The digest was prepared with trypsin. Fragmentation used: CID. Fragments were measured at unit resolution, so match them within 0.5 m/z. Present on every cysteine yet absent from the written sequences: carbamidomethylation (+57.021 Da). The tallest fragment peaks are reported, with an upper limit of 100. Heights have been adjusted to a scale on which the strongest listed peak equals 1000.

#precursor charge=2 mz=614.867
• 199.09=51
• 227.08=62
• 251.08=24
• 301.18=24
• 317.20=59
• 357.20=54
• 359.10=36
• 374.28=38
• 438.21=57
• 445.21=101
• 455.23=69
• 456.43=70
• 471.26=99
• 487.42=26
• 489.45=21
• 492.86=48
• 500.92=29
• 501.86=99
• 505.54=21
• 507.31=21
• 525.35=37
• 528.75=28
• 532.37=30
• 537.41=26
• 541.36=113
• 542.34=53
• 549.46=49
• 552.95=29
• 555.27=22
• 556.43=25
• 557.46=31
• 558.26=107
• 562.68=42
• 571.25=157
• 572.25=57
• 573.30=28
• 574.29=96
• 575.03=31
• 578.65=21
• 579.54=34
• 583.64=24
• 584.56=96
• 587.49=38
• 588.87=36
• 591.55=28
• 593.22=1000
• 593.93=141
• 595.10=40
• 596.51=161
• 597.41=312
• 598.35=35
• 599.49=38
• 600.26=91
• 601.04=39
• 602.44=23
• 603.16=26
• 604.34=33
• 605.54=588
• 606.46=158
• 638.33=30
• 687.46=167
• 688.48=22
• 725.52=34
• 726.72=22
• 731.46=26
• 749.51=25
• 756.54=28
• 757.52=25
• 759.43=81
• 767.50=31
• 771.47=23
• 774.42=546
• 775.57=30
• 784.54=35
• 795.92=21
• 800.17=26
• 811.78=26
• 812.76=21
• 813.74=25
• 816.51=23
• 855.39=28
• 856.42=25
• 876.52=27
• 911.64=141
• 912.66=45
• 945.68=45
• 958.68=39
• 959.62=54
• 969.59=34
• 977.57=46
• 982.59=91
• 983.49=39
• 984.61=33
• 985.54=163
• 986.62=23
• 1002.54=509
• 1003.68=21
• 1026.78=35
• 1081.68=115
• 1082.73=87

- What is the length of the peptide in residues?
  Length: 11 residues.

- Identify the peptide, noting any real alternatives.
  1) IIGK(carb)SLEANLK | strong, 90%

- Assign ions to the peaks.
  199.09 is a2, 227.08 is b2, 357.20 is y3-NH3, 374.28 is y3, 438.21 is b4-NH3, 445.21 is y4, 455.23 is b4, 501.86 is y9²⁺, 525.35 is b5-NH3, 558.26 is y10²⁺, 574.29 is y5, 605.54 is precursor-H2O²⁺, 638.33 is b6-NH3, 687.46 is y6, 688.48 is y6 13C, 767.50 is b7-NH3, 774.42 is y7, 775.57 is y7 13C, 784.54 is b7, 855.39 is b8, 969.59 is b9, 985.54 is y9-NH3, 986.62 is y9-NH3 13C, 1002.54 is y9, 1003.68 is y9 13C

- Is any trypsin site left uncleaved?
  No site was missed.

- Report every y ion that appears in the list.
  y3, y4, y5, y6, y7, y9 and y10.

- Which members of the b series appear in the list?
  b2, b4, b7, b8 and b9.

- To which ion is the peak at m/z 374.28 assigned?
  The peak at m/z 374.28 is assigned to y3, which represents the last 3 residues (NLK), charge 1+.